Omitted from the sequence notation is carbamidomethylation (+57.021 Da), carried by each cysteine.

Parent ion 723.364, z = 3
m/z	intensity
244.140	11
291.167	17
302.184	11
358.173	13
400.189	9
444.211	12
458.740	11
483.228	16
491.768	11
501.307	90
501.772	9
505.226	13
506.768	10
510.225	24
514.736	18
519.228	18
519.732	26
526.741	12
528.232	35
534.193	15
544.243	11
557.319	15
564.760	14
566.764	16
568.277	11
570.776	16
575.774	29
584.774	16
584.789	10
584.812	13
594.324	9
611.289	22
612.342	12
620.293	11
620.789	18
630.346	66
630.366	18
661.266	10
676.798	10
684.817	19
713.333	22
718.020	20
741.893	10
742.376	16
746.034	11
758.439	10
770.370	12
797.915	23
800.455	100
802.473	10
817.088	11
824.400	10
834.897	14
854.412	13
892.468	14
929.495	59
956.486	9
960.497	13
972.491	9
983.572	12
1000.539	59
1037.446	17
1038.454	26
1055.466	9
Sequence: EGAQTSLHCALAEGLEPLSGK (very strong)
PTMs: only the fixed ones
Chemical formula: C91H150N26O33S
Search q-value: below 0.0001
Ion assignments:
y3	291.167
internal-GAQT	358.173
y10-18(2+)	491.768
y5	501.307
b10-18(2+)	519.228
b10(2+)	528.232
y11(2+)	557.319
b11-18(2+)	575.774
b11(2+)	584.774
b12-18(2+)	611.289
y6-18	612.342
b12(2+)	620.293
y6	630.346
b13(2+)	684.817
b14(2+)	713.333
y15(2+)	797.915
y8	800.455
b8	824.400
y9	929.495
y10	1000.539
b10-18	1037.446
b10	1055.466

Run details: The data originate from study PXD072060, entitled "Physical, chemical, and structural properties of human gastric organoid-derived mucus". Organisms in this study: Homo sapiens and Sus scrofa domesticus. Proteins were proteolysed with trypsin. These spectra were measured on Bruker Daltonics timsTOF series.